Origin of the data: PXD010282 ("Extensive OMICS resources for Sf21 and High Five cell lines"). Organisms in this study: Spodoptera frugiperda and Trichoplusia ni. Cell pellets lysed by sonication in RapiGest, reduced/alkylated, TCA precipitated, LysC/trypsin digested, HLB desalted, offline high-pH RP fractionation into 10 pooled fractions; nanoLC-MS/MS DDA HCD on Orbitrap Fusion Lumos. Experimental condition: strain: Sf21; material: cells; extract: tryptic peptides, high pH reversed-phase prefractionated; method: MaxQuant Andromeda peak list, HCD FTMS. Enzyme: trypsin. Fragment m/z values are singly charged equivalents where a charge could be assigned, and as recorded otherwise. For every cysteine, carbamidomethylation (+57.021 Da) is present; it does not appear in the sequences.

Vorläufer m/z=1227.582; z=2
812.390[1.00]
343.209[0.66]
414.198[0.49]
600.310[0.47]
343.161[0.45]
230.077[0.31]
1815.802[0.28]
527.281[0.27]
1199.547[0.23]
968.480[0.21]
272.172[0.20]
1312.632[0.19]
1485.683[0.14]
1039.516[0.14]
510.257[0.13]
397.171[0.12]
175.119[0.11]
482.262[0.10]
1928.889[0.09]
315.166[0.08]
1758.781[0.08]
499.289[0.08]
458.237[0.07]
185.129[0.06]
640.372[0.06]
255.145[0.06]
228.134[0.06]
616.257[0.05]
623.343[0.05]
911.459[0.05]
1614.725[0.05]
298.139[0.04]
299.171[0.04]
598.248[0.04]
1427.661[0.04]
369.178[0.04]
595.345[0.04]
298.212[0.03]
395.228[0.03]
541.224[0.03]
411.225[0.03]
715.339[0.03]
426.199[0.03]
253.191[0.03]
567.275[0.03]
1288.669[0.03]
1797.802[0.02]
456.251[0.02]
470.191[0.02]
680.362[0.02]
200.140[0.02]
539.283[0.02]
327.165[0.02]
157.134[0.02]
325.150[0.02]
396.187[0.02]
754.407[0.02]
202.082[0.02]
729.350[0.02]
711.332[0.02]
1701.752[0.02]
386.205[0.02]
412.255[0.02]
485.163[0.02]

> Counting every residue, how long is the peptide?
It has 25 residues.

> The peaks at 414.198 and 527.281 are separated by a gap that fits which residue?
The residue mass of leucine or isoleucine (L/I) is 113.084, which matches the gap of 113.083.

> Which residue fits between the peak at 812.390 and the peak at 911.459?
Gap 99.069: valine (V), residue mass 99.068.

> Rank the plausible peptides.
DNIALLGGSEGDICAGVPDAADAPR, 99%

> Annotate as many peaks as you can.
internal IA-28 = 157.134, y1 = 175.119, internal IA = 185.129, internal NI-28 = 200.140, a2 = 202.082, internal NI = 228.134, b2 = 230.077, y2-17 = 255.145, y2 = 272.172, internal IAL = 298.212, internal NIA = 299.171, a3 = 315.166, b3-18 = 325.150, b3 = 343.161, y3 = 343.209, internal GVPD = 369.178, a4 = 386.205, b4-18 = 396.187, b4-17 = 397.171, internal NIAL = 412.255, b4 = 414.198, y4 = 458.237, internal PDAAD = 470.191, a5 = 499.289, b5-17 = 510.257, b5 = 527.281, internal PDAADA = 541.224, y6 = 600.310, b6-17 = 623.343, b6 = 640.372, b7-17 = 680.362, y7 = 715.339, b8 = 754.407, y8 = 812.390, y9 = 911.459, y10 = 968.480, y11 = 1039.516, y12 = 1199.547, y13 = 1312.632, y14 = 1427.661

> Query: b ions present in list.
b2, b3, b4, b5, b6 and b8.

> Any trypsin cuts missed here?
Count: 0.

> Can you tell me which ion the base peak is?
The peak at m/z 812.390 belongs to y8, i.e. the last 8 residues (PDAADAPR), charge 1+.

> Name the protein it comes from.
Programmed cell death 6-interacting protein (LOC118270106, A0A9R0D651, Spodoptera frugiperda), residues 514 to 538 (not unique: other genes encoding it, 1).